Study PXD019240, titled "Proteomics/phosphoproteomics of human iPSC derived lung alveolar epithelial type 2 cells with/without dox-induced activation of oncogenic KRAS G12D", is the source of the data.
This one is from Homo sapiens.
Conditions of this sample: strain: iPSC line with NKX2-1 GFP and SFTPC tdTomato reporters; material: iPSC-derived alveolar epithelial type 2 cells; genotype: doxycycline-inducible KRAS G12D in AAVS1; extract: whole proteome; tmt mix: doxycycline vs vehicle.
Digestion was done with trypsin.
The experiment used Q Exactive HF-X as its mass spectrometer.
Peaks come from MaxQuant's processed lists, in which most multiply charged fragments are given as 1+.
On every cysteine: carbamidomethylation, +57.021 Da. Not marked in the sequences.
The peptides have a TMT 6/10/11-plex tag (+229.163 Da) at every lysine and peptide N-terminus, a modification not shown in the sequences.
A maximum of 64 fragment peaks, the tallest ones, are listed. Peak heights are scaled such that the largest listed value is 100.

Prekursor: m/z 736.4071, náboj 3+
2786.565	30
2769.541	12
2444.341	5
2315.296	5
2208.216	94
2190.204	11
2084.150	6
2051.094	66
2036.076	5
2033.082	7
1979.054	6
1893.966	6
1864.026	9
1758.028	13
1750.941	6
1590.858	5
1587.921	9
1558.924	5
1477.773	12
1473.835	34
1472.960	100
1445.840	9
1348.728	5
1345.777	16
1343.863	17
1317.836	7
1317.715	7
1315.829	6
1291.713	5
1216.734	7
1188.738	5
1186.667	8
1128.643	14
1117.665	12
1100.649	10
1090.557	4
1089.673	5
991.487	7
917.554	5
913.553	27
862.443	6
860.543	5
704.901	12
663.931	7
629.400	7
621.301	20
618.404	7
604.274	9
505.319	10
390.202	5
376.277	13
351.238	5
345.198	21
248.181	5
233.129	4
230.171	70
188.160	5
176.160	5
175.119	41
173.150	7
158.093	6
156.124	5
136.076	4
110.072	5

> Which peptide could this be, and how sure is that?
* DISTNKVEQIPYGER, 99%

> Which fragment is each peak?
y1 +R	175.119
y5	621.301
y7 +QI	862.443
y8 +E	991.487
y9 +V	1090.557
b1 +D	345.198
b6	1117.665
b7 +V	1216.734
b8 +E	1345.777
b9 +Q	1473.835
y1-NH3	158.093
y5-NH3	604.274
a6	1089.673
a7	1188.738
a9	1445.840
imm Y	136.076
tag ion	230.171

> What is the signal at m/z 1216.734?
That's b7 at m/z 1216.734, in other words the first 7 residues (DISTNKV), charge 1+.

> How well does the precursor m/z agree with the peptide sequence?
The deviation from the calculated m/z of 736.4073 is -0.2 ppm.

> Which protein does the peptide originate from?
YLP motif-containing protein 1 (YLPM1, P49750), residues 1647 to 1661.